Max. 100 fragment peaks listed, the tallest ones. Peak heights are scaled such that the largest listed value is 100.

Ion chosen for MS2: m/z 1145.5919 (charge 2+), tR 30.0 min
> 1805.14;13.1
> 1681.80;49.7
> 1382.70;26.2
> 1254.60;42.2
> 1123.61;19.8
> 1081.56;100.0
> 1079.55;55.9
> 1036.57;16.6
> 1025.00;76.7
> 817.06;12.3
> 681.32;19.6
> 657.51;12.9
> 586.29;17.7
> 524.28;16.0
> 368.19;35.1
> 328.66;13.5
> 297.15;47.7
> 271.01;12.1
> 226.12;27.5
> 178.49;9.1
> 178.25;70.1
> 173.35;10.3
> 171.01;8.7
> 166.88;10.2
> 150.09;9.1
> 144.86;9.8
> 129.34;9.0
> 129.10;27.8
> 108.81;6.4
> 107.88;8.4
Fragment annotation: 586.29 = y4; 1254.60 = y10; 1382.70 = y11 +K; 1681.80 = y14 +PSD; 1025.00 = y18++; 1036.57 = b10; 129.10 = y1-H2O; 297.15 = PQA internal; 368.19 = PQAA internal
Peptide: IKPQAAPSDKPQQLSDFEYK (very likely)
Calculated monoisotopic mass: 2289.1641 Da; Precursor error: +2.2 ppm; Residues whose order the peaks leave open: I1-K2, P3-A6, P7-D9, P11-D16, F17-K20

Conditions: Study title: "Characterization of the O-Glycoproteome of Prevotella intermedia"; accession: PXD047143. Origin (species): Prevotella intermedia ATCC 25611 = DSM 20706. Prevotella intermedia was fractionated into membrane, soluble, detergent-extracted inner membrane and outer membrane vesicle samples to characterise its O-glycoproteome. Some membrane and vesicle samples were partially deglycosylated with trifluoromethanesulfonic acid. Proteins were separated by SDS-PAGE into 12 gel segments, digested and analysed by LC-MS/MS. Recorded for this sample: strain: ATCC 25611. Proteolysis was carried out with trypsin. MS used: Orbitrap Fusion Lumos.